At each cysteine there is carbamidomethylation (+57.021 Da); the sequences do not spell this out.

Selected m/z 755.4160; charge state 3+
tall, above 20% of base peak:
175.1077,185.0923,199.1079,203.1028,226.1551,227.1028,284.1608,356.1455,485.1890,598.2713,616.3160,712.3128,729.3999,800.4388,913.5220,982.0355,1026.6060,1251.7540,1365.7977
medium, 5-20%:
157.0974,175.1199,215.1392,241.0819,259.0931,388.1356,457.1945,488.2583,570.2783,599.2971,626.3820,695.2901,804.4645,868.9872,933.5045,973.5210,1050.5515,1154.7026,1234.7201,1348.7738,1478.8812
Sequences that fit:
1. TTVPEEELNPKILALQNAQR, secure, 99%
Modifications: none; Formula: C98H166N28O33; Monoisotopic mass: 2263.2172 Da; Bonds covered: 16 of 19; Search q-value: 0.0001; Protein's organism: Homo sapiens; Measured neutral mass: 2263.226 Da
Assigned peaks: 175.1199 y1; 488.2583 y4; 616.3160 y5; 729.3999 y6; 800.4388 y7; 913.5220 y8; 1026.6060 y9; 1154.7026 y10; 1251.7540 y11; 626.3820 y11^2; 1365.7977 y12; 1478.8812 y13; 804.4645 y14^2; 868.9872 y15^2; 933.5045 y16^2; 982.0355 y17^2; 203.1028 b2; 1234.7201 y11-NH3; 1348.7738 y12-NH3; 973.5210 y17-NH3^2; 185.0923 b2-H2O; 284.1608 b3-H2O; 175.1077 a2; 199.1079 int(PE-CO); 226.1551 int(PK); 227.1028 int(PE); 241.0819 int(EE-H2O); 259.0931 int(EE); 356.1455 int(PEE); 388.1356 int(EEE); 485.1890 int(PEEE); 598.2713 int(PEEEL); 712.3128 int(PEEELN)

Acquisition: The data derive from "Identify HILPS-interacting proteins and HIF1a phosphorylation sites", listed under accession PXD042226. The specimen is from Homo sapiens. Experimental condition: material: in vitro kinase reaction (recombinant GST-HIF1a); treatment: kinase: PLK1 K82R (kinase-dead control). Proteins were cut into peptides with trypsin. Fragmentation was carried out by HCD, with Q Exactive as the instrument.